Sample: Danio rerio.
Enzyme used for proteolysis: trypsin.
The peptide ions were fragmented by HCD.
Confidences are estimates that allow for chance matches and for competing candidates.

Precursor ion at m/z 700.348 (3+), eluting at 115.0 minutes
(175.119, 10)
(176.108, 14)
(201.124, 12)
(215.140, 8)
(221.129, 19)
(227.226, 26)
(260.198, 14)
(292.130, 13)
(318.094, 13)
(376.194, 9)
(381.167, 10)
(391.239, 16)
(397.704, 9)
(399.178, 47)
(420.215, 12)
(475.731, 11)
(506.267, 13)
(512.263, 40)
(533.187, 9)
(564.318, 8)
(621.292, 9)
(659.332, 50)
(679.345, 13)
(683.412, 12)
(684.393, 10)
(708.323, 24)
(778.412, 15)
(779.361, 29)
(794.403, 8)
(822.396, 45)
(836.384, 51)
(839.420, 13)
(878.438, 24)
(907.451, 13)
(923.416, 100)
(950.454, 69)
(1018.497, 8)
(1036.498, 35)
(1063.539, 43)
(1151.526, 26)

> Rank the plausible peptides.
NFHIFYQLLSGASDDMLK
ID confidence: high, 99%

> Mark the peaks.
923.416 y9 | 950.454 b7 | 836.384 y8 | 659.332 b5 | 399.178 b3 | 822.396 b6 | 1063.539 b8 | 512.263 b4 | 1036.498 y10 | 779.361 y7 | 708.323 y6 | 391.239 y3 | 260.198 y2 | 506.267 y4 | 318.094 internal SDD | 292.130 internal YQ | 201.124 internal LS | 475.731 b7(2+) | 381.167 b3-18 | 621.292 y5 | 794.403 a6 | 1018.497 y10-18

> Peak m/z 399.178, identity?
At m/z 399.178: b3, corresponding to the first 3 residues (NFH), charge 1+.

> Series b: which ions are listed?
b3, b4, b5, b6, b7 and b8.

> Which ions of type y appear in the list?
y2, y3, y4, y5, y6, y7, y8, y9 and y10.

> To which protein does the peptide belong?
Unconventional myosin-Ib (myo1b, A0A8M1RIU5), residues 201 to 218.